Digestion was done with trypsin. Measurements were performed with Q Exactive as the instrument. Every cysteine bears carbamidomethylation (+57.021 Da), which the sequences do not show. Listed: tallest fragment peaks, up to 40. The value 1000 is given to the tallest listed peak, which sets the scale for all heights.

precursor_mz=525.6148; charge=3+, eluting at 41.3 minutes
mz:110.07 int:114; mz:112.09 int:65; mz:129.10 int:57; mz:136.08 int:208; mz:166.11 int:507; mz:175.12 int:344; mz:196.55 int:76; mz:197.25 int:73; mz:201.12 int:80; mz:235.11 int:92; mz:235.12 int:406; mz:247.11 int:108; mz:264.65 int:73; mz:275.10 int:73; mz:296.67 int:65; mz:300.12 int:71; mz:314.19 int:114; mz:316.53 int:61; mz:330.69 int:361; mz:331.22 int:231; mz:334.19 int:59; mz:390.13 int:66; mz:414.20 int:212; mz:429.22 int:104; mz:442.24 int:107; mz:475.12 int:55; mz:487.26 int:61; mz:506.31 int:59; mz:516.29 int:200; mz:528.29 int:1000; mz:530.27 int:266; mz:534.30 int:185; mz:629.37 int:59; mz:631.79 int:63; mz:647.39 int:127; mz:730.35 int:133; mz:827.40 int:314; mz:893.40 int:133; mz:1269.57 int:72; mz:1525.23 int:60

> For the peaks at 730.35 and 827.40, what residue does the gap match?
They sit 97.05 apart, and that matches proline (P) (residue mass 97.05).

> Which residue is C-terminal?
Arginine (R).

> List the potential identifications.
1. PHVSIITPSDPQQR | 99%

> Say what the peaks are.
110.07	H immonium
112.09	R-NH3 immonium
175.12	y1
201.12	internal SI
235.12	b2
264.65	y4^2
300.12	internal PSD
334.19	b3
414.20	y7^2
506.31	a5
516.29	b5-H2O
528.29	y4
534.30	b5
629.37	b6-H2O
647.39	b6
730.35	y6
827.40	y7

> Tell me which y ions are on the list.
y1, y4, y6 and y7.

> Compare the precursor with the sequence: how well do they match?
m/z (calc) = 525.6144; error = +0.8 ppm.

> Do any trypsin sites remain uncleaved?
No.

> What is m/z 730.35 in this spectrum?
What appears at m/z 730.35 is y6, namely the last 6 residues (SDPQQR), charge 1+.